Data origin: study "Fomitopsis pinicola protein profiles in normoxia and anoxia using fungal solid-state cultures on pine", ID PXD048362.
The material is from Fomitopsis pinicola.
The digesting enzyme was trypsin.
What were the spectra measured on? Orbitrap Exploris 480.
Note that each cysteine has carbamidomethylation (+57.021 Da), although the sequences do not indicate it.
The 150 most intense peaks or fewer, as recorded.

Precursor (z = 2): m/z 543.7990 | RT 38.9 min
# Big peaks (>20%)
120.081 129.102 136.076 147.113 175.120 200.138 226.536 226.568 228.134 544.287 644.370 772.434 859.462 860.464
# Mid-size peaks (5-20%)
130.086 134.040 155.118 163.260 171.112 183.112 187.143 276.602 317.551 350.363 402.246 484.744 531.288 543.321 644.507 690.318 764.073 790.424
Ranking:
1) NLSQIEGAVR, probability 99%
Monoisotopic mass: 1085.5829 Da
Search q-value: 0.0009
Order not shown by the fragments: N1-L2, G7-V9
Fragment annotation: 175.120 y1, 200.138 a2, 228.134 b2, 402.246 y4, 531.288 y5, 644.370 y6, 772.434 y7, 859.462 y8, 860.464 y8 13C